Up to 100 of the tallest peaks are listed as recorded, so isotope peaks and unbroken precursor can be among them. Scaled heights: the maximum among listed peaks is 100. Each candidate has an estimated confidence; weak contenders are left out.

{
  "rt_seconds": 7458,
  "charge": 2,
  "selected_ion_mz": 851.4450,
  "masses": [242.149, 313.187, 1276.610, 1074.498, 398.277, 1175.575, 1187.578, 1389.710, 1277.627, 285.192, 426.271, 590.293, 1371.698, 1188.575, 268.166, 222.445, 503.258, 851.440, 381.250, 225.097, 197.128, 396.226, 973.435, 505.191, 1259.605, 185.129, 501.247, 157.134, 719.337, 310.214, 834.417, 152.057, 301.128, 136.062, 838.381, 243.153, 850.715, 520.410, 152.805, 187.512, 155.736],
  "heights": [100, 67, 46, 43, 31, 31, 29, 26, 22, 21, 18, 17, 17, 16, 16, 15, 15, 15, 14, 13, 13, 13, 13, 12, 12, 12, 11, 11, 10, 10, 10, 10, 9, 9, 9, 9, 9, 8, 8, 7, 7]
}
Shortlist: {"AGLALTTNQLESHYLA": 0.90}
PTMs: none
Bonds covered: 7 of 15
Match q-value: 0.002
Protein match: Flotillin-like protein FloA (floA, Q99TS3)
Organism: Staphylococcus aureus
Peptide ends: one end was not made by the enzyme
Explained peaks: 242.149 -> b3 | 313.187 -> b4 | 1276.610 -> y11 | 398.277 -> a5 | 1175.575 -> y10 | 1389.710 -> y12 | 285.192 -> a4 | 426.271 -> b5 | 590.293 -> y5 | 1371.698 -> y12-H2O | 503.258 -> y4 | 851.440 -> parent(2+) | 225.097 -> SH internal | 1259.605 -> y11-NH3 | 185.129 -> y2-H2O | 501.247 -> SHYL internal | 719.337 -> y6 | 301.128 -> HY internal | 243.153 -> b3 iso1

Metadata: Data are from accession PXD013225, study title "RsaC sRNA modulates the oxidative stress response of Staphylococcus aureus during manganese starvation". Taxon: Staphylococcus aureus. Recorded for this sample: material: cytoplasmic proteins; method: label-free nanoLC-MS/MS. The protease here was trypsin.